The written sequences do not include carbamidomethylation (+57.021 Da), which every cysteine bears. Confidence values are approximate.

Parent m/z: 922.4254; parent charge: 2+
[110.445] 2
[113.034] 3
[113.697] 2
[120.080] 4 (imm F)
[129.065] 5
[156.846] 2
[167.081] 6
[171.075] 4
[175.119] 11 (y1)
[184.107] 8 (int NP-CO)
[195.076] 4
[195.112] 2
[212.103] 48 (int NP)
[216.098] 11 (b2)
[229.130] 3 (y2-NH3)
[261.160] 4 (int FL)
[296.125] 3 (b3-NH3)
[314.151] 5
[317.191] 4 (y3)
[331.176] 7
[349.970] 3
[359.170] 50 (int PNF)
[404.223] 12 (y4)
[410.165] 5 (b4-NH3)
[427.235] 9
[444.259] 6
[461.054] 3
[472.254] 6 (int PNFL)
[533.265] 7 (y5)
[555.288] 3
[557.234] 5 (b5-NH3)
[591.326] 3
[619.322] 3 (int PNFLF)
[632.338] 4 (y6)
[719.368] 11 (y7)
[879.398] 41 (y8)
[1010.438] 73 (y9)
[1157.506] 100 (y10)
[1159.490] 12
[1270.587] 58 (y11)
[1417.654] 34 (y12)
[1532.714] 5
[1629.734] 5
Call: TNPNFLFMCSVESAAR
Assignment confidence: 0.99
Modified residues: only the fixed ones; Elemental formula: C79H122N22O25S2; Precursor mass error: -1.6 ppm; Bond coverage: 12 of 15; Observed mass: 1842.836 Da; Order taken from the database: T1-N2, P3-N4

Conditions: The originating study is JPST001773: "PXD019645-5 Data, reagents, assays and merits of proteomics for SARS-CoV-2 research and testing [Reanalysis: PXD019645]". Digestion protease: trypsin. Measurements were performed with Orbitrap Fusion Lumos as the instrument.